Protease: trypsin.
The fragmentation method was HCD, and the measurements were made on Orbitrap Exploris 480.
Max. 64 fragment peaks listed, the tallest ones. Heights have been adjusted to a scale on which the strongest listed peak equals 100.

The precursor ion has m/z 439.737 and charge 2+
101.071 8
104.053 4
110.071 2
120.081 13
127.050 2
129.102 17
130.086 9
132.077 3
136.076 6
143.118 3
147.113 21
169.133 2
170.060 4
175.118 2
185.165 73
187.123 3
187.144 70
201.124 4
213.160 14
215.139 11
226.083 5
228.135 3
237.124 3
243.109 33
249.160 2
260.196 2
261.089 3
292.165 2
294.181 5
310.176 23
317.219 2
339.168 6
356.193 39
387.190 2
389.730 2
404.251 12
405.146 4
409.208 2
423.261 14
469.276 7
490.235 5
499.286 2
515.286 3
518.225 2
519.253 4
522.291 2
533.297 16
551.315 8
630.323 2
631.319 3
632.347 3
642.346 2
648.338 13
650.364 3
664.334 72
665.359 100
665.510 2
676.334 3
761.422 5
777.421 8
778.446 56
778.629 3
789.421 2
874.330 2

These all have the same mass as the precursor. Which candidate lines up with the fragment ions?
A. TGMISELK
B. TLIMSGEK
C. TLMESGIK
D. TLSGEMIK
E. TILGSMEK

TLMESGIK, candidate C.

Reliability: 99%
What each peak is: y6 = 664.334 | a2 = 187.144 | y1 = 147.113 | y1-H2O = 129.102 | y5 = 533.297 | y4 = 404.251 | b2 = 215.139 | y1-NH3 = 130.086 | y7 = 777.421 | M immonium = 104.053 | MESG internal = 405.146 | y5-H2O = 515.286 | ESGI internal = 387.190 | y3 = 317.219 | y2 = 260.196